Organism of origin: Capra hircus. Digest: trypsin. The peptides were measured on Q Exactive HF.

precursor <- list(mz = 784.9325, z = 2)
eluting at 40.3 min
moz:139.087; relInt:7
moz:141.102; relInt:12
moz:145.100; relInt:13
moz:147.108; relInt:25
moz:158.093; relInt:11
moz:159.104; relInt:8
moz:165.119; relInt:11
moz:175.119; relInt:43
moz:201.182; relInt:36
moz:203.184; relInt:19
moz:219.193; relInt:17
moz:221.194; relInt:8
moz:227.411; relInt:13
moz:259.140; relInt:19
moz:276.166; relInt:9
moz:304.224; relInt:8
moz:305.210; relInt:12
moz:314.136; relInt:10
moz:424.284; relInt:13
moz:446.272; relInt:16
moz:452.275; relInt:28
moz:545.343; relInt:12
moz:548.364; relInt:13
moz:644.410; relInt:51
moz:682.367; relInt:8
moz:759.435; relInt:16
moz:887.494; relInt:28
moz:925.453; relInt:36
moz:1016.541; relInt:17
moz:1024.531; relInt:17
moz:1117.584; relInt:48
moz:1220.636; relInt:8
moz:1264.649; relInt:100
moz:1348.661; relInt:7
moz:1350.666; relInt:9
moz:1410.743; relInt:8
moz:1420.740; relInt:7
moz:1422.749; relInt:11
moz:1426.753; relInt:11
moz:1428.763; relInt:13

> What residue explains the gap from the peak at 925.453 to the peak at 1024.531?
The gap amounts to 99.078; the matching residue is valine (V) at residue mass 99.068.

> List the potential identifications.
[iTRAQ8plex]-FTEQDVVAVTR 99%

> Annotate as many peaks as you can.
[(158.09, "y1-NH3+"), (175.12, "y1+"), (259.14, "y2-NH3+"), (276.17, "y2+"), (305.21, "intact tag"), (424.28, "a1+"), (446.27, "y4+"), (545.34, "y5+"), (644.41, "y6+"), (682.37, "b3+"), (759.44, "y7+"), (887.49, "y8+"), (925.45, "b5+"), (1016.54, "y9+"), (1024.53, "b6+"), (1117.58, "y10+")]

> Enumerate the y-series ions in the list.
y1, y2, y4, y5, y6, y7, y8, y9 and y10.